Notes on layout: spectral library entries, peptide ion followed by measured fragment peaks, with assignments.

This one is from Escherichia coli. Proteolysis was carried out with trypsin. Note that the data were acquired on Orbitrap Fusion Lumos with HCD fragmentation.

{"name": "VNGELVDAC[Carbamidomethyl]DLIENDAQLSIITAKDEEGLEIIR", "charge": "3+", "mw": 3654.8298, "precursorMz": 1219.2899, "mz_values": [169.1963,169.2521,169.3077,172.0720,174.7560,175.1194,178.2868,214.1192,271.1408,272.1611,288.2038,300.1564,301.1152,355.1625,372.1893,379.1629,382.1736,383.1575,397.1733,399.2253,400.1841,401.2885,414.1998,468.2469,478.2312,485.2737,495.2582,496.2422,513.2687,530.3317,567.3158,575.2150,584.3423,595.3109,612.3376,628.2971,687.3696,688.2999,699.3331,700.4378,709.3564,727.3653,743.9122,780.3931,781.3770,787.3683,798.4025,800.4560,829.4813,843.9706,853.4095,900.5129,931.3879,958.4328,958.5239,964.5406,1000.0613,1057.5748,1073.4617,1073.5515,1086.2281,1114.5966,1129.5732,1142.9164,1148.2512,1169.5255,1170.1122,1170.6140,1179.1182,1186.5444,1200.5994,1201.6455,1205.2753,1207.6110,1213.2865,1213.6176,1235.6595,1272.6820,1292.2029,1299.6304,1349.7167,1373.7321,1421.2260,1428.6752,1429.7323,1456.7396,1465.2515,1486.8171,1513.7576,1514.2587,1522.7651,1563.7881,1572.2990,1599.9016,1628.8391,1686.9333,1721.8729,1784.8813,1800.0181,1999.1152], "intensity_values": [33,50,32,37,25,53,322,60,44,22,25,68,66,40,35,24,29,48,59,44,150,39,140,54,31,67,44,151,232,35,35,34,39,123,184,27,70,40,36,75,23,118,74,23,43,25,99,36,27,131,25,75,23,35,96,40,82,72,59,127,28,232,22,22,82,23,33,61,544,55,28,106,22,37,141,460,354,85,188,88,276,214,38,42,397,25,376,157,31,111,1000,47,411,67,142,111,44,41,68,34], "assignment": ["","","","int. NG","","y(1)+","","b(2)+","b(3)+","","y(2)+","int. GEL","int. NGE","","a(4)+","","b(4)-H2O+","b(4)-NH3+","","int. GELV","b(4)+","y(3)+","int. NGEL","","","a(5)+","b(5)-H2O+","b(5)-NH3+","b(5)+","y(4)+","","","a(6)+","b(6)-NH3+","b(6)+","","y(12)++","","","y(6)+","b(7)-H2O+","b(7)+","y(13)++","b(8)-H2O+","b(8)-NH3+","","b(8)+","y(14)++","y(7)+","y(15)++","","y(16)++","","b(9)+","y(8)+","y(17)++","y(18)++","y(19)++","b(10)+","y(9)+","","y(20)++","","","y(31)+++","b(11)-NH3+","y(21)-H2O++","y(21)-NH3++","y(21)++","b(11)+","","y(10)+","","","precursor-H2O+++","precursor-NH3+++","y(22)++","y(11)+","y(23)++","b(12)+","y(24)++","y(12)+","y(25)-NH3++","b(13)+","y(25)++","y(26)-NH3++","y(26)++","y(13)+","y(27)-H2O++","y(27)-NH3++","y(27)++","","y(28)++","y(14)+","y(29)++","y(15)+","y(31)++","","y(16)+","y(18)+"]}
How sure: 98%

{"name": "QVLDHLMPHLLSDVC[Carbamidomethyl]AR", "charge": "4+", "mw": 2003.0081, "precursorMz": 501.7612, "mz_values": [175.1196,178.2887,183.1134,185.1292,199.1812,200.1400,203.5978,204.1349,207.1247,218.0966,227.1761,228.1350,235.1197,246.0915,246.1570,251.1510,253.1320,274.1541,288.1515,303.1132,317.2197,327.1674,342.5177,344.6938,348.2043,351.8497,355.1625,366.1787,374.1506,380.2128,389.1615,389.5443,395.5479,406.1881,408.1841,410.2142,422.7120,427.2391,433.2426,438.2364,456.2501,456.5839,474.2366,479.2543,484.2212,485.1829,492.7562,493.0061,494.5923,497.2586,497.5092,505.2567,513.2731,513.7664,516.9328,522.2775,523.8293,527.2703,527.7644,535.7757,536.2759,548.2844,555.2745,570.3078,575.2958,576.2793,583.8126,584.3040,586.9662,592.8177,592.9695,607.3233,607.6572,620.2838,625.9922,631.3364,636.8262,640.8467,649.8225,656.9997,663.0031,675.3583,675.8587,684.3627,688.3796,689.3060,689.3636,706.3647,707.3160,732.8721,741.3854,741.8769,750.3879,777.4127,791.4119,819.4200,820.4011,933.4843,1054.5151,1167.5948], "intensity_values": [46,94,104,16,38,60,54,32,74,17,23,24,46,38,152,20,37,18,34,24,29,19,52,34,17,67,23,19,35,28,34,99,19,527,24,26,51,102,38,45,16,24,56,31,85,27,80,64,57,969,1000,166,77,72,34,28,16,216,146,45,83,24,34,22,47,41,43,182,33,28,152,16,29,107,37,21,22,59,39,20,331,26,34,33,22,19,63,64,519,67,32,507,32,17,51,75,377,94,34,18], "assignment": ["y(1)+","","","","int. LL-CO","a(2)+","y(3)++","","int. PH-CO","","int. LL","b(2)+","int. PH","","y(2)+","int. HL","y(4)++","","b(5)-H2O++","","","","","b(6)-H2O++","int. PHL","","","int. LDH","","","y(3)-NH3+","","b(10)+++","y(3)+","","b(7)-H2O++","","","b(11)+++","b(4)-H2O+","b(4)+","","","","","","","","","precursor-H2O++++","precursor-NH3++++","y(4)+","","","y(13)+++","","","b(9)-H2O++","b(9)-NH3++","y(9)++","b(9)++","","y(14)+++","","b(5)-H2O+","b(5)-NH3+","b(10)-H2O++","y(10)++","b(15)+++","b(10)++","y(15)+++","","","y(5)+","y(16)+++","","","b(11)-NH3++","y(11)++","","","","","b(12)-NH3++","b(6)-H2O+","y(6)-H2O+","b(6)-NH3+","y(12)++","y(6)+","","b(13)-H2O++","b(13)-NH3++","b(13)++","","b(14)-NH3++","b(7)-H2O+","y(7)+","y(8)+","b(9)-NH3+","y(10)+"]}
How sure: 99%

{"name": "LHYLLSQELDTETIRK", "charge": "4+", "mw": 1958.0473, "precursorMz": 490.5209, "mz_values": [157.1340,173.1290,175.1194,178.2867,197.1290,199.1811,201.1239,215.1396,216.0985,227.1761,228.1349,246.1818,250.1557,251.1510,276.1562,288.2037,303.2148,306.6979,320.6955,345.1413,350.2142,363.7196,364.2115,364.7016,366.1707,374.2227,378.6991,389.2406,403.2312,405.5521,411.5555,414.2149,416.2995,419.2357,428.2410,428.8870,431.7363,434.8908,435.2412,437.2461,440.5663,442.2094,481.7623,482.0127,485.6099,486.0182,486.2686,486.7592,488.2787,492.7627,499.3042,505.2566,516.3153,517.3470,527.2991,536.8182,543.7947,545.6249,552.8004,561.8093,566.6234,566.9572,587.3004,596.3204,599.3118,603.3474,603.3730,607.8240,608.3169,612.3884,614.3307,616.8293,621.8342,622.3356,622.3680,622.8607,633.8215,640.3832,642.8265,646.3896,651.3403,651.8361,657.3219,660.3455,677.8842,678.3761,679.8527,686.8901,709.4053,716.4567,724.3798,727.4158,747.4379,756.3902,837.4638,855.4736,862.4645,869.4746,975.5475,1104.5913], "intensity_values": [50,42,42,144,43,115,50,77,117,86,73,53,109,189,52,98,53,174,50,49,73,43,117,106,71,173,59,48,101,102,113,460,53,61,46,66,282,197,61,41,180,84,149,185,51,390,321,69,607,56,68,50,46,177,739,204,269,48,1000,148,43,105,49,45,51,73,275,167,401,68,44,455,163,203,46,320,153,494,127,116,111,120,61,554,104,216,59,123,131,159,75,112,171,201,46,44,213,92,68,54], "assignment": ["","int. LS-CO","","","int. TI-H2O","int. LL-CO","int. LS","int. TI","int. SQ","int. LL","","","","b(2)+","","","y(2)+","","b(5)++","int. SQE","","","b(6)++","","","y(6)++","","","","","y(10)+++","b(3)+","y(3)+","b(7)-H2O++","b(7)++","","y(7)++","","","","y(11)+++","","","","","precursor-H2O++++","precursor-NH3++++","","y(8)++","b(8)++","a(4)+","","","y(4)+","b(4)+","","y(9)-H2O++","","y(9)++","","","","","","","","","y(10)-H2O++","y(10)-NH3++","a(5)+","","y(10)++","","","b(5)-H2O+","","","b(5)+","","y(5)+","y(11)-H2O++","y(11)-NH3++","","y(11)++","","","","","b(6)-H2O+","","","b(6)+","y(6)+","","b(7)-H2O+","b(7)+","y(7)+","","y(8)+","y(9)+"]}
How sure: 99%